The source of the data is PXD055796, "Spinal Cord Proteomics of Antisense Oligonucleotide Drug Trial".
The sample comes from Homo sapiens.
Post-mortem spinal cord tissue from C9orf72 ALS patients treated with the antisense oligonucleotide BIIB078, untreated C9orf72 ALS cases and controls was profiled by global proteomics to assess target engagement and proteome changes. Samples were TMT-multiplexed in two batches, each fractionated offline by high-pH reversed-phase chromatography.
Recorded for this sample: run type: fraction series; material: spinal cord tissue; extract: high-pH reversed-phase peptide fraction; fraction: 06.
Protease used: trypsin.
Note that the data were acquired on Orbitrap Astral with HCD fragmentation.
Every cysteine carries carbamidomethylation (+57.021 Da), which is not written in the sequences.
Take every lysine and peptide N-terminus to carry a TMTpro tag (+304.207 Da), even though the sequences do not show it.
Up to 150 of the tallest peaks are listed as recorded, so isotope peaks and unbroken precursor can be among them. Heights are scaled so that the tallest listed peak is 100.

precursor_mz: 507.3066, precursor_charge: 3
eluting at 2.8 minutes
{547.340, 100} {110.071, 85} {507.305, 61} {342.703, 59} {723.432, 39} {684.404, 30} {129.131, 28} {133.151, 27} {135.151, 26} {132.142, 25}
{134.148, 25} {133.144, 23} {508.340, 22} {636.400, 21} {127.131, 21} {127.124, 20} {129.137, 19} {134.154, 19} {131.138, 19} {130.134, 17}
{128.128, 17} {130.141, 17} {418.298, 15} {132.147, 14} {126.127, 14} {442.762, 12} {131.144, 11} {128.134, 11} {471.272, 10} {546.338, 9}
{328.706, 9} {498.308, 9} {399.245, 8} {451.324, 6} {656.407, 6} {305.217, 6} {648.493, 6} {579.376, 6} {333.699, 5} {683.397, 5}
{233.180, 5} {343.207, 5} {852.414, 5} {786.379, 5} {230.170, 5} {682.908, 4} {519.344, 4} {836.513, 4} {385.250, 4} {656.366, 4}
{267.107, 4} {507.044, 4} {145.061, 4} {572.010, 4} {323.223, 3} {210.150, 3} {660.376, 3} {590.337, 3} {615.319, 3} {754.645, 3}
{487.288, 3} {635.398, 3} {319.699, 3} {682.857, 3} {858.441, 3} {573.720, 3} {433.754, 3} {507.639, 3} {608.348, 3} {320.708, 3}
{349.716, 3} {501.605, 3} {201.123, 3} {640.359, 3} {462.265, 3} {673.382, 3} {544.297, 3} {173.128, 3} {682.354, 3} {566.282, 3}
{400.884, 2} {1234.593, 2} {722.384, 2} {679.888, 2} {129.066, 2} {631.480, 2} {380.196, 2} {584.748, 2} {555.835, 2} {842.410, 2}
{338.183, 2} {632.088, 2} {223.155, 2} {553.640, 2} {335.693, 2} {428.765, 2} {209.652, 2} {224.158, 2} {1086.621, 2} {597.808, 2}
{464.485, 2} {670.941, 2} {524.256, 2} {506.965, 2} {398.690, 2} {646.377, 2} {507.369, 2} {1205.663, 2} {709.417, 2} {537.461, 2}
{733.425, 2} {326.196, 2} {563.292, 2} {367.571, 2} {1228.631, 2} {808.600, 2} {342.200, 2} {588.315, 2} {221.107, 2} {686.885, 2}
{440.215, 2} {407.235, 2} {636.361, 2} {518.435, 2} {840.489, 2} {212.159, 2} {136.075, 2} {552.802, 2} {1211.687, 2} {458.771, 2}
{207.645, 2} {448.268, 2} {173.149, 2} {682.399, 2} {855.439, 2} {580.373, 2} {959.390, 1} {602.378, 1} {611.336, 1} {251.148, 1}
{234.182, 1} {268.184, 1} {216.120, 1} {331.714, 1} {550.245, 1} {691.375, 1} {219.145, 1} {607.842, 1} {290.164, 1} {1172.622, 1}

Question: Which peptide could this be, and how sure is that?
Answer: LEHLTGNK (90%)

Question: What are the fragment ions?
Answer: {"110.07": "imm H", "126.13": "tag reporter", "127.12": "tag reporter", "127.13": "tag reporter", "128.13": "tag reporter", "128.13": "tag reporter", "129.13": "tag reporter", "129.14": "tag reporter", "130.13": "tag reporter", "130.14": "tag reporter", "131.14": "tag reporter", "131.14": "tag reporter", "132.14": "tag reporter", "132.15": "tag reporter", "133.14": "tag reporter", "133.15": "tag reporter", "134.15": "tag reporter", "134.15": "tag reporter", "135.15": "tag reporter", "223.16": "internal-HL-CO", "251.15": "internal-HL", "267.11": "internal-EH", "333.70": "b3-H2O(2+)", "342.70": "b3(2+)", "343.21": "b3(2+) isotope", "399.25": "b4(2+)", "418.30": "b1", "451.32": "y1", "487.29": "y6(2+)", "507.31": "prec(3+)", "507.64": "prec(3+) isotope", "519.34": "a2", "547.34": "b2", "656.41": "a3", "684.40": "b3", "723.43": "y4", "836.51": "y5"}

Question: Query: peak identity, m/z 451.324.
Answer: Ion y1 is the peak at m/z 451.324: the last residue (K), charge 1+.